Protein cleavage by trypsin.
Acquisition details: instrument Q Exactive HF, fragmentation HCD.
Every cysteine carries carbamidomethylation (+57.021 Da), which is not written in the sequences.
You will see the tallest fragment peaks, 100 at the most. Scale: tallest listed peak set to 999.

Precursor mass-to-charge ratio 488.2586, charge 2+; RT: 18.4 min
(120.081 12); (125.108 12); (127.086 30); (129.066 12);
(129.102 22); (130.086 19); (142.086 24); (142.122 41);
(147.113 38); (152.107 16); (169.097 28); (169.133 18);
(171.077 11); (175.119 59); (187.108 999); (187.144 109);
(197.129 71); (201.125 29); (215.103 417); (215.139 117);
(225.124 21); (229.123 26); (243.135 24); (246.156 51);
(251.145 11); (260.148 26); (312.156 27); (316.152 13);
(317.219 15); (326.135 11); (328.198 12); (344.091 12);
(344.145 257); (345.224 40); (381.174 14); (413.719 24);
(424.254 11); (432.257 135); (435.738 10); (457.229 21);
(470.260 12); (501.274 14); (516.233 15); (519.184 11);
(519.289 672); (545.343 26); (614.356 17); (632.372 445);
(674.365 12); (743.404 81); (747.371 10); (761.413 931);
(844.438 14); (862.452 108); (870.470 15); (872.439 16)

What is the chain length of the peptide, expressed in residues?
9 residues.

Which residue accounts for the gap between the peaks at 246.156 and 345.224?
Peak-to-peak difference 99.068; matches valine (V), residue mass 99.068.

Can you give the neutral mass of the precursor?
974.503 Da, which is the difference m/z − 1.00728 multiplied by 2.

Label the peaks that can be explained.
* 175.119 = y1
* 246.156 = y2
* 345.224 = y3
* 432.257 = y4
* 519.289 = y5
* 260.148 = y5^2+
* 632.372 = y6
* 761.413 = y7
* 215.103 = b2
* 344.145 = b3
* 457.229 = b4
* 328.198 = y3-NH3
* 501.274 = y5-H2O
* 251.145 = y5-H2O^2+
* 614.356 = y6-H2O
* 743.404 = y7-H2O
* 326.135 = b3-H2O
* 187.108 = a2
* 316.152 = a3
* 201.125 = IS internal
* 215.139 = EI-CO internal
* 225.124 = EI-H2O internal
* 243.135 = EI internal

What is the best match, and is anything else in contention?
DVEISSVAR [0.99]

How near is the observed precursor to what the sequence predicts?
Calculated m/z: 488.2589; error: -0.6 ppm.

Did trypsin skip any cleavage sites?
Missed cleavages: none.